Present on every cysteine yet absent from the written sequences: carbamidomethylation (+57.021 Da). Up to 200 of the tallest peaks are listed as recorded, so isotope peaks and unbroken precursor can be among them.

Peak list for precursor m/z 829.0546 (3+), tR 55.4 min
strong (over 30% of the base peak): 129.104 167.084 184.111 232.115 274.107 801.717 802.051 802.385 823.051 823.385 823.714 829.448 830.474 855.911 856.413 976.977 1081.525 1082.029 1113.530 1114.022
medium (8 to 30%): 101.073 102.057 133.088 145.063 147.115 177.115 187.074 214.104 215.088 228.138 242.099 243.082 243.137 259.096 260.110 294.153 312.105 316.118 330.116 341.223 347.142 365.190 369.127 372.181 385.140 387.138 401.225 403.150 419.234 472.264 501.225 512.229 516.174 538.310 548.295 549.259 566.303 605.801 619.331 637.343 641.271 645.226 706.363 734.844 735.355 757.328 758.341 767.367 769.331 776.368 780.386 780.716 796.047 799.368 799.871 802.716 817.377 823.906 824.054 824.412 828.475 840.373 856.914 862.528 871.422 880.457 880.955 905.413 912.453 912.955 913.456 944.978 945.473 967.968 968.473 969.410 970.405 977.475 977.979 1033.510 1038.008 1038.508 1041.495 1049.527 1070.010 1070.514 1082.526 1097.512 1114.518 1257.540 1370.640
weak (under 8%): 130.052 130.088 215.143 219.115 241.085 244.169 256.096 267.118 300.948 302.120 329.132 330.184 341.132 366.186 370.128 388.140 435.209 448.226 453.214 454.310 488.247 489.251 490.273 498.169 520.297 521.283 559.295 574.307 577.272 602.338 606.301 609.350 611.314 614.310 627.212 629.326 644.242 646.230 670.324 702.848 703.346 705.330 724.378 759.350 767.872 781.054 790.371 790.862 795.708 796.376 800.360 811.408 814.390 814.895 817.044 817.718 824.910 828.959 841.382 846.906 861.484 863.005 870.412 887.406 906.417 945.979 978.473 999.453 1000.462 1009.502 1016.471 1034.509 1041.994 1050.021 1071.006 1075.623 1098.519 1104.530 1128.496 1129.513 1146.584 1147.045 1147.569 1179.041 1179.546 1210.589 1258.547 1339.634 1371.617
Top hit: QMSGEEILEEEIKEAQEM(+15.99)AM(+15.99)K - 99%
Modifications: oxidation on M18 and oxidation on M20
Formula: C101H169N25O41S3
Calculated mass: 2484.1070 Da
Precursor error: +14.1 ppm
Share of listed intensity explained: 63%
Bond coverage: 20 of 20
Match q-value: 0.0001
Measured neutral mass: 2484.142 Da
Fragment assignments: y(1) (147.115), y(2) (294.153), y(3) (365.190), y(4) (512.229), y(5) (641.271), y(6) (769.331), y(7) (840.373), y(8) (969.410), y(9) (1097.512), y(9)++ (549.259), y(10) (1210.589), y(10)++ (605.801), y(11) (1339.634), y(11)++ (670.324), y(12)++ (734.844), y(13)++ (799.368), y(14)++ (855.911), y(15)++ (912.453), y(16)++ (976.977), y(17)++ (1041.495), y(18)++ (1070.010), y(19)++ (1113.530), y(20)++ (1179.041), b(2) (260.110), b(3) (347.142), y(1)-H2O (129.104), y(1)-NH3 (130.088), y(4)-CH4SO (448.226), y(5)-CH4SO (577.272), y(6)-CH4SO (705.330), y(7)-CH4SO (776.368), y(8)-CH4SO (905.413), y(9)-CH4SO (1033.510), y(12)-CH4SO++ (702.848), y(13)-CH4SO++ (767.367), y(13)-H2O++ (790.371), y(13)-NH3++ (790.862), y(14)-CH4SO++ (823.906), y(14)-H2O++ (846.906), y(15)-CH4SO++ (880.457), y(16)-CH4SO++ (944.978), y(16)-H2O++ (967.968), y(17)-CH4SO++ (1009.502), y(18)-CH4SO++ (1038.008), y(19)-CH4SO++ (1081.525), y(19)-H2O++ (1104.530), y(20)-CH4SO++ (1147.045), b(2)-H2O (242.099), b(2)-NH3 (243.082), b(3)-H2O (329.132), b(3)-NH3 (330.116), b(4)-NH3 (387.138), b(6)-H2O (644.242), b(6)-NH3 (645.226), b(7)-H2O (757.328), b(8)-H2O (870.412), b(9)-H2O (999.453), b(10)-H2O (1128.496), b(11)-H2O (1257.540), b(12)-H2O (1370.640), b(12)-NH3 (1371.617), b(14)-H2O++ (814.390), a(1) (101.073), a(2) (232.115), precursor-H2O+++ (823.051), internal SG (145.063), internal GE (187.074), internal EI-CO (215.143), internal EE-H2O (241.085), internal EI (243.137), internal SGE-H2O (256.096), internal EE (259.096), internal SGE (274.107), internal GEE (316.118), internal EEE-H2O (370.128), internal EEI (372.181), internal EEE (388.140), internal SGEE (403.150), internal LEEE (501.225), imm(E) (102.057), y(10)++ iso1 (606.301), b(6)-NH3 iso1 (646.230), y(12)-CH4SO++ iso1 (703.346), y(13)-CH4SO++ iso1 (767.872), y(13)++ iso1 (799.871), b(14)-H2O++ iso1 (814.895), precursor-H2O+++ iso1 (823.385), precursor-H2O+++ iso2 (823.714), precursor-H2O+++ iso3 (824.054), y(14)-CH4SO++ iso1 (824.412), y(14)-CH4SO++ iso2 (824.910), y(7) iso1 (841.382), y(14)++ iso1 (856.413), y(14)++ iso2 (856.914), y(15)-CH4SO++ iso1 (880.955), y(8)-CH4SO iso1 (906.417), y(15)++ iso1 (912.955), y(15)++ iso2 (913.456), y(16)-CH4SO++ iso1 (945.473), y(16)-CH4SO++ iso2 (945.979), y(16)-H2O++ iso1 (968.473), y(8) iso1 (970.405), y(16)++ iso1 (977.475), y(16)++ iso2 (977.979), y(16)++ iso3 (978.473), b(9)-H2O iso1 (1000.462), y(9)-CH4SO iso1 (1034.509), y(18)-CH4SO++ iso1 (1038.508), y(17)++ iso1 (1041.994), y(18)++ iso1 (1070.514), y(19)-CH4SO++ iso1 (1082.029), y(19)-CH4SO++ iso2 (1082.526), y(9) iso1 (1098.519), y(19)++ iso1 (1114.022), y(19)++ iso2 (1114.518), y(20)++ iso1 (1179.546), b(11)-H2O iso1 (1258.547)

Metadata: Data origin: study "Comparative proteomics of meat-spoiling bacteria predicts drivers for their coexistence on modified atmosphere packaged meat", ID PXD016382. The sample: material: bacterial cells; medium: meat simulation medium; time: exponential growth phase. Proteins were proteolysed with trypsin. The fragmentation method was HCD, and the measurements were made on Q Exactive HF-X.